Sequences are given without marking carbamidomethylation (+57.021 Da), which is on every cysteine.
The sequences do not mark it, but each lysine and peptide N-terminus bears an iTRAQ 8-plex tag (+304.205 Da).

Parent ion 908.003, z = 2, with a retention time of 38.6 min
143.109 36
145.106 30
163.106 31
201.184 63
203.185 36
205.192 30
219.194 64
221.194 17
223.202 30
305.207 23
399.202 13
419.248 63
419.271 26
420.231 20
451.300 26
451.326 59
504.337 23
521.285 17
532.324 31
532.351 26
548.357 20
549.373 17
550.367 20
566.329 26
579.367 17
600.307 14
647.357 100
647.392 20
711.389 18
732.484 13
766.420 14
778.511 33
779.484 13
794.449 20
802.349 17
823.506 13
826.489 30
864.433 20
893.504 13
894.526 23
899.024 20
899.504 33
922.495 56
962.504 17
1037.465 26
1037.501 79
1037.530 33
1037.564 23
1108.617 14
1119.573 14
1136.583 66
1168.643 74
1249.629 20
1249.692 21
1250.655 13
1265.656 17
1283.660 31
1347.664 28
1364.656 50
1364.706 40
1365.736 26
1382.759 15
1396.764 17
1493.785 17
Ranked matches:
1. NLDFQDVLDK 99%
Modified residues: only the fixed ones
Monoisotopic mass: 1814.0035 Da
Matched intensity: 39%
Bond coverage: 9 of 9
Protein match: RNA-splicing ligase RtcB homolog (RTCB, A0ABI7ZBM5)
Fragment ions: b1+ at 419.248, y1+ at 451.326, a2+ at 504.337, b3+ at 647.357, y4+ at 778.511, b4+ at 794.449, parent-NH3++ at 899.504, b5+ at 922.495, b6+ at 1037.530, b7-NH3+ at 1119.573, b7+ at 1136.583, y7+ at 1168.643, b8+ at 1249.692, y8-H2O+ at 1265.656, y8+ at 1283.660, b9-NH3+ at 1347.664, b9+ at 1364.706, y9+ at 1396.764

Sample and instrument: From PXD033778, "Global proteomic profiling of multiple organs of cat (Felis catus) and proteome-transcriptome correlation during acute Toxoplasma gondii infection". Species of origin: Felis catus. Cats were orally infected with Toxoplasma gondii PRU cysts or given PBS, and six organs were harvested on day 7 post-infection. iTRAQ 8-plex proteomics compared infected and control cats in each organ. Sample details: time: 7 days post-infection. Proteins were proteolysed with trypsin. The experiment used TripleTOF 5600 as its mass spectrometer.